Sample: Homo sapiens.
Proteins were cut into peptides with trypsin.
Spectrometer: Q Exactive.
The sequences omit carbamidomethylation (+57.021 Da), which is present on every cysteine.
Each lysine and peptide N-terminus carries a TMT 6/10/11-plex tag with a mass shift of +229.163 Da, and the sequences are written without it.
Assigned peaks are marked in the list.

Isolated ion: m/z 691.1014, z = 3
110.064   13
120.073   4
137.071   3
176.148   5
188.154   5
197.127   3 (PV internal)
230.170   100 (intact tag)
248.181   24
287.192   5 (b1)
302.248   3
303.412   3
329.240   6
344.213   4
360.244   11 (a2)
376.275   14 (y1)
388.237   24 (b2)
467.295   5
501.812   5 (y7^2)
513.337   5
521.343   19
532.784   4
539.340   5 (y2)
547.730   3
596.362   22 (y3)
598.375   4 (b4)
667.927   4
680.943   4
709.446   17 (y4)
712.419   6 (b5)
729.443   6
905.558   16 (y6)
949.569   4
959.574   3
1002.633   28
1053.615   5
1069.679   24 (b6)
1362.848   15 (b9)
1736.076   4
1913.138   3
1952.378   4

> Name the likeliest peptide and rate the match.
1) GTPINKPPVLGYK, very strong, 99%

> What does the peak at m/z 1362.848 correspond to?
Ion b9 is the peak at m/z 1362.848: the first 9 residues (GTPINKPPV), charge 1+.

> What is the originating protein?
AT-rich interactive domain-containing protein 4A (ARID4A, P29374), residues 327 to 339.